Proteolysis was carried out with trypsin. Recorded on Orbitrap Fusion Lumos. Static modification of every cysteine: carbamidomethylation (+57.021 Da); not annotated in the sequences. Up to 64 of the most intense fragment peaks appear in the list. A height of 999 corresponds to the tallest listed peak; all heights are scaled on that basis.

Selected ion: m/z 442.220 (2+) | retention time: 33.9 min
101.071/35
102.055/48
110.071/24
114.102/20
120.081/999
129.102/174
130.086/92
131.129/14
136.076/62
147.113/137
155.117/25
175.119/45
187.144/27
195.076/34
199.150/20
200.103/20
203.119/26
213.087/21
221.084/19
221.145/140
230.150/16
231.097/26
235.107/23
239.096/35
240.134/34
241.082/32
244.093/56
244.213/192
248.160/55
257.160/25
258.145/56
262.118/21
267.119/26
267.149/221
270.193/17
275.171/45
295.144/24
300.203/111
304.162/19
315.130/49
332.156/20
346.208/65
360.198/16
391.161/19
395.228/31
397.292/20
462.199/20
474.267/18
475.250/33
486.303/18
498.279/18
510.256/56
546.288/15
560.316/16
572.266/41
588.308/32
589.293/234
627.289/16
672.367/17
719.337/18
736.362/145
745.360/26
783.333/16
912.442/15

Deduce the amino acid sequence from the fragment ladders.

The 2+ precursor at m/z 442.220 corresponds to a neutral mass of 882.425 Da.

y ladder (C-terminus first), start = water + proton (19.018):
y1 147.113: +128.095 = K
y2 275.171: +128.058 = Q
y3 346.208: +71.037 = A
y4 475.250: +129.042 = E
y5 589.293: +114.043 = N
y6 736.362: +147.069 = F
The gap from the last y ion to the whole peptide (MH+) is 147.07, which corresponds to F

The matched peptide is FFNEAQK, calculated mass 882.424 Da.

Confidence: secure, 99%
Labelled peaks:
147.113 y1
275.171 y2
346.208 y3
475.250 y4
589.293 y5
736.362 y6
295.144 b2
129.102 y1-H2O
130.086 y1-NH3
257.160 y2-H2O
258.145 y2-NH3
572.266 y5-NH3
719.337 y6-NH3
267.149 a2
200.103 int AQ
244.093 int NE
262.118 int FN
315.130 int NEA
391.161 int FNE
462.199 int FNEA
101.071 immonium Q
102.055 immonium E
120.081 immonium F